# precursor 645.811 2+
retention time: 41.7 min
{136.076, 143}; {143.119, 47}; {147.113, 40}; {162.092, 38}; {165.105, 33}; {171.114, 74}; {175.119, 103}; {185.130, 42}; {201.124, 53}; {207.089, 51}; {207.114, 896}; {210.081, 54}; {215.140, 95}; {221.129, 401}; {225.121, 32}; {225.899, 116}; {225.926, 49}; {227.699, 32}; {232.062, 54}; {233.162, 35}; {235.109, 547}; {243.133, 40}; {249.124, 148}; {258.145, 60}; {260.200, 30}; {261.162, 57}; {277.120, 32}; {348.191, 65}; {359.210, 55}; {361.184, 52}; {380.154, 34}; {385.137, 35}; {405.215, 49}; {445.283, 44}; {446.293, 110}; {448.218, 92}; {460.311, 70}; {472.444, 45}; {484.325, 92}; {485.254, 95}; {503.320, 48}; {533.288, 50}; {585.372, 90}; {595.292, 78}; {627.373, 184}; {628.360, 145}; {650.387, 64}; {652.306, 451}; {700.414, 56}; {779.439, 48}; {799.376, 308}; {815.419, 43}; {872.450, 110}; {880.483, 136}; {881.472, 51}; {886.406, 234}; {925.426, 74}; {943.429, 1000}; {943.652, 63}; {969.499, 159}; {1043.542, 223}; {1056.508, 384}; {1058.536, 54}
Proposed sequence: SFLGSFGFSGER, near certain
Mods: none; Calculated mass: 1289.6041 Da; Intensity explained: 56%; Bonds covered: 9 of 11
Fragment matches: LG-CO internal = 143.119, LG internal = 171.114, y1 = 175.119, a2 = 207.114, b2 = 235.109, LGS internal = 258.145, FL internal = 261.162, b3 = 348.191, y3 = 361.184, b4 = 405.215, y4 = 448.218, y5 = 595.292, y6 = 652.306, y7 = 799.376, y8 = 886.406, y9-H2O = 925.426, y9 = 943.429, y10 = 1056.508
Probably mixed in: TFYTEFGSVLK, charge 2, m/z 646.33; its peaks: y1 = 147.113, b2 = 249.124, y5 = 503.320, y6 = 650.387, y8 = 880.483, y9 = 1043.542

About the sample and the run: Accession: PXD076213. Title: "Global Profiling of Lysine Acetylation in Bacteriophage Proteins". Proteins were cut into peptides with trypsin. Fragmentation by HCD; spectra measured on Q Exactive HF.